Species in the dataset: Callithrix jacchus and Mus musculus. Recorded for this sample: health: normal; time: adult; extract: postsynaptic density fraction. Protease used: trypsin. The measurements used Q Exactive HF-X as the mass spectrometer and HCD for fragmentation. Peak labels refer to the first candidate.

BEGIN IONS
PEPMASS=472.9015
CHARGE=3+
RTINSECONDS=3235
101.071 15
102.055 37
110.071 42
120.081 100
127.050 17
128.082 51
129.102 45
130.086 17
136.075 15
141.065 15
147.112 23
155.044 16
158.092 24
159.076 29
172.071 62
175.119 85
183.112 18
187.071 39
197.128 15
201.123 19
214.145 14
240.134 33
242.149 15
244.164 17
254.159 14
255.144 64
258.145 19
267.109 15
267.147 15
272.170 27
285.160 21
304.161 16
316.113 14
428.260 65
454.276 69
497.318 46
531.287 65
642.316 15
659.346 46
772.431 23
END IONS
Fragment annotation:
147.112  y1 +K
244.164  y2 +P
497.318  y4 +PR
129.102  y1-18
130.086  y1-17
267.147  a2
102.055  imm(E)
110.071  imm(H)
120.081  imm(F)
Rank 1: FFHETEEPRPK
P(correct): 90%
Modified residues: none; Share of listed intensity explained: 26%; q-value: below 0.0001